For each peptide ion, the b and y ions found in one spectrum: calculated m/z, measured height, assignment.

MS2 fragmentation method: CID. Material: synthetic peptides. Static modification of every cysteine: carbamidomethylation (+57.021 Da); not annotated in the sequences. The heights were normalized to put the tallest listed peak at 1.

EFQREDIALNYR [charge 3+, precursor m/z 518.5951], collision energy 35
175.1190,0.008 [y1]
226.6162,0.009 [y3++]
277.1183,0.015 [b2]
281.1426,0.001 [b4++]
283.1583,0.161 [y4++]
318.6768,0.390 [y5++]
338.1823,0.123 [y2]
375.2189,0.109 [y6++]
403.1774,0.028 [b6++]
405.1768,0.009 [b3]
432.7323,0.014 [y7++]
452.2252,0.766 [y3]
459.7194,0.295 [b7++]
495.2380,0.371 [b8++]
497.2536,0.008 [y8++]
551.7800,0.161 [b9++]
561.2780,0.005 [b4]
565.3093,1.000 [y4]
575.3042,0.080 [y9++]
608.8015,0.030 [b10++]
636.3464,0.940 [y5]
639.3335,0.100 [y10++]
690.3206,0.013 [b5]
690.3331,0.013 [b11++]
749.4304,0.071 [y6]
805.3475,0.051 [b6]
864.4574,0.009 [y7]
918.4316,0.037 [b7]
989.4687,0.032 [b8]
993.5000,0.001 [y8]
1102.5527,0.001 [b9]

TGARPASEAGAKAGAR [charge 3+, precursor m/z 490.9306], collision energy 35
159.0764,0.011 [b2]
175.1190,0.032 [y1]
230.1135,0.006 [b3]
242.1373,0.004 [b5++]
246.1561,0.007 [y2]
251.6584,0.058 [y5++]
277.6559,0.005 [b6++]
287.1770,0.065 [y6++]
303.1775,0.145 [y3]
315.6877,0.135 [y7++]
321.1719,0.012 [b7++]
351.2063,1.000 [y8++]
374.2146,0.547 [y4]
385.6932,0.124 [b8++]
386.2146,0.124 [b4]
415.7276,0.012 [y9++]
421.2118,0.077 [b9++]
449.7225,0.077 [b10++]
459.2436,0.037 [y10++]
483.2674,0.033 [b5]
485.2411,0.271 [b11++]
502.3096,0.245 [y5]
543.2885,0.143 [y12++]
549.2885,0.023 [b12++]
554.3045,0.031 [b6]
573.3467,0.086 [y6]
584.8071,0.079 [b13++]
613.3178,0.051 [b14++]
621.3391,0.026 [y13++]
630.3682,0.215 [y7]
641.3365,0.064 [b7]
648.8364,0.032 [b15++]
656.8577,0.054 [y14++]
685.3684,0.056 [y15++]
701.4053,0.075 [y8]
770.3792,0.520 [b8]
830.4479,0.007 [y9]
841.4163,0.086 [b9]
898.4377,0.090 [b10]
917.4799,0.003 [y10]
969.4749,0.178 [b11]
988.5170,0.001 [y11]
1085.5698,0.003 [y12]

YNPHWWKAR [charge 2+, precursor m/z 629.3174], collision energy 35
246.1561,0.036 [y2]
256.6162,0.005 [b4++]
278.1135,0.057 [b2]
280.6688,0.006 [y4++]
349.6559,0.001 [b5++]
374.2510,0.047 [y3]
375.1663,0.008 [b3]
442.2379,0.097 [y6++]
442.6956,0.097 [b6++]
490.7643,1.000 [y7++]
506.7430,0.015 [b7++]
512.2252,0.055 [b4]
542.2616,0.024 [b8++]
547.7858,0.062 [y8++]
560.3303,0.165 [y4]
698.3045,0.063 [b5]
746.4097,0.245 [y5]
883.4686,0.064 [y6]
884.3839,0.032 [b6]
980.5213,0.191 [y7]
1012.4788,0.017 [b7]
1083.5159,0.013 [b8]
1094.5642,0.009 [y8]

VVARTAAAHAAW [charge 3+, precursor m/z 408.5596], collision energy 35
199.1441,0.098 [b2]
205.0972,0.045 [y1]
213.6448,0.001 [b4++]
264.1686,0.002 [b5++]
270.1812,0.001 [b3]
276.1343,0.012 [y2]
278.1373,0.001 [y5++]
299.6872,0.023 [b6++]
313.6559,0.009 [y6++]
335.2057,0.007 [b7++]
347.1714,0.005 [y3]
349.1745,0.002 [y7++]
370.7243,0.001 [b8++]
399.6983,0.010 [y8++]
426.2823,0.004 [b4]
439.2538,0.020 [b9++]
474.7723,0.042 [b10++]
477.7488,0.018 [y9++]
484.2303,0.003 [y4]
510.2909,0.322 [b11++]
513.2674,1.000 [y10++]
527.3300,0.001 [b5]
555.2674,0.012 [y5]
562.8016,0.309 [y11++]
598.3671,0.005 [b6]
626.3045,0.026 [y6]
669.4042,0.001 [b7]
697.3416,0.001 [y7]
740.4413,0.003 [b8]
798.3893,0.001 [y8]

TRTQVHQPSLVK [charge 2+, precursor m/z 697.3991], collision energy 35
246.1812,0.027 [y2]
258.1561,0.023 [b2]
336.2080,0.002 [y6++]
359.2037,0.033 [b3]
359.2653,0.033 [y3]
362.1985,0.018 [b6++]
404.7374,0.006 [y7++]
426.2278,0.140 [b7++]
446.2973,0.024 [y4]
454.2716,0.003 [y8++]
474.7541,0.023 [b8++]
487.2623,0.042 [b4]
518.2701,0.150 [b9++]
518.3009,0.150 [y9++]
543.3501,0.583 [y5]
568.8248,0.048 [y10++]
574.8122,0.509 [b10++]
586.3307,0.152 [b5]
624.3464,0.980 [b11++]
646.8753,0.030 [y11++]
671.4086,0.089 [y6]
723.3896,0.304 [b6]
808.4676,0.122 [y7]
851.4482,1.000 [b7]
907.5359,0.014 [y8]
948.5010,0.019 [b8]
1035.5330,0.036 [b9]
1035.5946,0.036 [y9]
1136.6422,0.033 [y10]
1148.6171,0.120 [b10]
1247.6855,0.079 [b11]

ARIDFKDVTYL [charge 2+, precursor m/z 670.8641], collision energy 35
228.1455,0.032 [b2]
295.1652,0.234 [y2]
302.1661,0.011 [b5++]
341.2296,0.032 [b3]
366.2136,0.020 [b6++]
396.2129,0.049 [y3]
423.7271,0.129 [b7++]
456.2565,0.607 [b4]
473.2613,0.180 [b8++]
495.2813,0.035 [y4]
523.7851,0.151 [b9++]
557.2950,0.049 [y9++]
603.3250,0.297 [b5]
605.3168,1.000 [b10++]
610.3083,0.029 [y5]
635.3455,0.026 [y10++]
731.4199,0.287 [b6]
738.4033,0.037 [y6]
846.4468,0.384 [b7]
885.4716,0.267 [y7]
945.5153,0.454 [b8]
1000.4986,0.012 [y8]
1046.5629,0.178 [b9]
1113.5826,0.024 [y9]
1209.6262,0.017 [b10]

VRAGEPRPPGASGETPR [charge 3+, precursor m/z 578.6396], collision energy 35
175.1190,0.007 [y1]
187.1133,0.001 [y3++]
256.1768,0.018 [b2]
257.1426,0.003 [b5++]
272.1717,0.008 [y2]
280.1454,0.001 [y5++]
305.6690,0.001 [b6++]
327.2139,0.004 [b3]
359.1799,0.001 [y7++]
373.2194,0.050 [y3]
383.7196,0.075 [b7++]
384.2354,0.075 [b4]
387.6907,0.001 [y8++]
432.2459,0.002 [b8++]
436.2170,0.011 [y9++]
484.7434,0.134 [y10++]
502.2620,0.006 [y4]
509.2831,0.006 [b10++]
513.2780,0.461 [b5]
559.2834,0.020 [y5]
588.3176,0.004 [b12++]
610.3307,0.003 [b6]
611.3204,1.000 [y12++]
616.8284,0.013 [b13++]
646.3155,0.015 [y6]
675.8417,0.006 [y13++]
681.3497,0.160 [b14++]
704.3524,0.027 [y14++]
731.8735,0.058 [b15++]
739.8710,0.149 [y15++]
766.4318,0.013 [b7]
774.3741,0.018 [y8]
780.3999,0.009 [b16++]
863.4846,0.001 [b8]
871.4268,0.016 [y9]
960.5374,0.001 [b9]
968.4796,0.092 [y10]
1017.5588,0.001 [b10]

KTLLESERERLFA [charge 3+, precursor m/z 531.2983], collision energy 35
230.1499,0.006 [b2]
237.1234,0.004 [y2]
318.1792,0.001 [y5++]
343.2340,0.004 [b3]
350.2074,0.001 [y3]
396.2298,0.050 [y6++]
401.2213,0.001 [b7++]
456.3181,0.004 [b4]
460.7511,0.005 [y7++]
479.2718,0.007 [b8++]
504.2671,0.173 [y8++]
506.3085,0.020 [y4]
543.7931,0.002 [b9++]
568.7884,0.067 [y9++]
585.3607,0.014 [b5]
621.8437,0.003 [b10++]
625.3304,0.195 [y10++]
635.3511,0.008 [y5]
672.3926,0.002 [b6]
678.3857,0.004 [b11++]
681.8724,0.797 [y11++]
732.3963,1.000 [y12++]
751.9199,0.021 [b12++]
791.4523,0.004 [y6]
801.4352,0.008 [b7]
920.4948,0.001 [y7]
1007.5269,0.001 [y8]

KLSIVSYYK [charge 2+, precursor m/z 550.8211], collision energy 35
242.1863,0.089 [b2]
310.1761,0.101 [y2]
314.7050,0.009 [b6++]
329.2183,0.019 [b3]
330.1736,0.010 [y5++]
396.2367,0.029 [b7++]
430.2316,0.015 [y7++]
442.3024,0.047 [b4]
473.2395,0.063 [y3]
541.3708,1.000 [b5]
560.2715,0.150 [y4]
628.4028,0.036 [b6]
659.3399,0.230 [y5]
772.4240,0.095 [y6]
791.4662,0.194 [b7]
859.4560,0.919 [y7]
954.5295,0.254 [b8]
972.5400,0.778 [y8]

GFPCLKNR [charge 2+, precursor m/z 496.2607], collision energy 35
175.1190,0.010 [y1]
205.0972,0.015 [b2]
289.1619,0.018 [y2]
302.1499,0.003 [b3]
345.6894,0.008 [y5++]
352.1834,0.001 [b6++]
394.2158,1.000 [y6++]
409.2049,0.002 [b7++]
417.2568,0.027 [y3]
462.1806,0.006 [b4]
467.7500,0.034 [y7++]
530.3409,0.032 [y4]
575.2646,0.013 [b5]
690.3716,0.024 [y5]
703.3596,0.006 [b6]
787.4243,0.129 [y6]
817.4025,0.008 [b7]
934.4927,0.001 [y7]

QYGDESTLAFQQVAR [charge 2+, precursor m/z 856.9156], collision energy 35
246.1561,0.028 [y2]
292.1292,0.018 [b2]
345.2245,0.129 [y3]
410.2272,0.032 [y7++]
464.1776,0.046 [b4]
466.7693,0.015 [y8++]
473.2831,0.244 [y4]
517.2931,0.015 [y9++]
593.2202,0.048 [b5]
601.3416,0.419 [y5]
680.2522,0.043 [b6]
711.3546,0.159 [y13++]
748.4100,0.798 [y6]
781.2999,0.062 [b7]
819.4471,1.000 [y7]
894.3840,0.149 [b8]
932.5312,0.330 [y8]
965.4211,0.078 [b9]
1033.5789,0.183 [y9]
1112.4895,0.071 [b10]
1120.6110,0.311 [y10]
1240.5481,0.050 [b11]
1249.6536,0.120 [y11]
1364.6804,0.016 [y12]
1368.6067,0.098 [b12]
1421.7019,0.094 [y13]
1467.6750,0.049 [b13]
1538.7122,0.049 [b14]

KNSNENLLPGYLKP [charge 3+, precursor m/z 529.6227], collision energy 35
179.1284,0.001 [y3++]
222.6137,0.001 [b4++]
243.1452,0.002 [b2]
244.1656,0.032 [y2]
260.6601,0.001 [y4++]
287.1350,0.001 [b5++]
289.1708,0.001 [y5++]
330.1772,0.001 [b3]
337.6972,0.321 [y6++]
344.1565,0.006 [b6++]
357.2496,0.004 [y3]
394.2393,0.027 [y7++]
400.6985,0.089 [b7++]
444.2201,0.055 [b4]
450.7813,0.001 [y8++]
457.2405,0.408 [b8++]
505.7669,0.017 [b9++]
507.8028,0.014 [y9++]
520.3130,0.025 [y4]
534.2776,0.001 [b10++]
572.3240,0.001 [y10++]
573.2627,0.003 [b5]
577.3344,0.016 [y5]
615.8093,0.013 [b11++]
629.3455,0.002 [y11++]
672.3513,0.198 [b12++]
672.8615,0.198 [y12++]
674.3872,0.595 [y6]
687.3057,0.014 [b6]
729.8830,0.001 [y13++]
736.3988,1.000 [b13++]
787.4713,0.025 [y7]
800.3897,0.121 [b7]
900.5553,0.002 [y8]
913.4738,0.167 [b8]
1010.5266,0.001 [b9]
1014.5983,0.001 [y9]
1067.5480,0.001 [b10]
1143.6409,0.001 [y10]
1230.6113,0.002 [b11]
1343.6954,0.009 [b12]
1344.7158,0.006 [y12]